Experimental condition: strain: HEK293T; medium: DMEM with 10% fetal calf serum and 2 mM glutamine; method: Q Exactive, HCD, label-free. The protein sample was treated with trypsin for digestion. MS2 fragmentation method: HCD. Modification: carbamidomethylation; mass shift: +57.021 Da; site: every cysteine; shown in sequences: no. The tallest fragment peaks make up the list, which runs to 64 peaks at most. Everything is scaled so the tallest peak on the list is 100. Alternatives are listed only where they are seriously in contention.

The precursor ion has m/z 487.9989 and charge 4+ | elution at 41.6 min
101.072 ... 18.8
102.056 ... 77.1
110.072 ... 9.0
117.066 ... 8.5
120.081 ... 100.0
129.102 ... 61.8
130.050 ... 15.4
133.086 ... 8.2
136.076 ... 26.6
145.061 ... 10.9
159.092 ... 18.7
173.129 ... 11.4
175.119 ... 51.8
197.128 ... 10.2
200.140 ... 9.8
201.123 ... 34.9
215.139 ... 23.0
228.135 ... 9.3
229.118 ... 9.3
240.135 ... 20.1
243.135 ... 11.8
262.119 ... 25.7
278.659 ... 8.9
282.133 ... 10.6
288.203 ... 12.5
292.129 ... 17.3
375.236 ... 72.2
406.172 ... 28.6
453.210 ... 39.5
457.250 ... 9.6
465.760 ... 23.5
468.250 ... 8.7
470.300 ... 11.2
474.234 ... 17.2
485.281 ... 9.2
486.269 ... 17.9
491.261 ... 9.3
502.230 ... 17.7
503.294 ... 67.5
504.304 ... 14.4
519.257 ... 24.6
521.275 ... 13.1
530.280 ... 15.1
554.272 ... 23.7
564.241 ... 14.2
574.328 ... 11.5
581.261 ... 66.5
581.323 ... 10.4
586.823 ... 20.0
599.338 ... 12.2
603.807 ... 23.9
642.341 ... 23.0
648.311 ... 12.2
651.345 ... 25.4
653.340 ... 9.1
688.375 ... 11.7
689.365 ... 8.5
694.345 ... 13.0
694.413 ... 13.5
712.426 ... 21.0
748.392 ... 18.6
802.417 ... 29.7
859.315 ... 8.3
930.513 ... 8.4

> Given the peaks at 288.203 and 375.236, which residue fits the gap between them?
A gap of 87.033 fits serine (S), residue mass 87.032.

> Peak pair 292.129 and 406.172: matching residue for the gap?
A gap of 114.043 fits asparagine (N), residue mass 114.043.

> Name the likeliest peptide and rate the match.
SGFNLEELEKNNAQSIR
Estimated confidence: near certain, 99%
Alternatives: n/a

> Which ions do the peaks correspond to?
101.07 → Q immonium
102.06 → E immonium
117.07 → a2
120.08 → F immonium
145.06 → b2
173.13 → int(SI-CO)
175.12 → y1
200.14 → int(NL-CO)
201.12 → int(SI)
215.14 → int(LE-CO)
228.14 → int(NL)
243.14 → int(LE)
262.12 → int(FN)
288.20 → y2
292.13 → b3
375.24 → y3
406.17 → b4
457.25 → y8-NH3 2+
465.76 → y8 2+
485.28 → y4-H2O
486.27 → y4-NH3
491.26 → a5
502.23 → b5-NH3
503.29 → y4
519.26 → b5
521.28 → y9-H2O 2+
530.28 → y9 2+
574.33 → y5
586.82 → y10 2+
642.34 → y11-H2O 2+
651.35 → y11 2+
688.38 → y6
802.42 → y7
930.51 → y8

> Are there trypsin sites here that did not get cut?
No cut occurred after K10, so the count is 1.

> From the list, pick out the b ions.
b2, b3, b4 and b5.

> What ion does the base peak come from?
Assignment for m/z 120.081: F immonium, i.e. the immonium ion of phenylalanine.

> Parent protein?
Guanine nucleotide-binding protein-like 3 (GNL3, Q9BVP2), residues 425 to 441.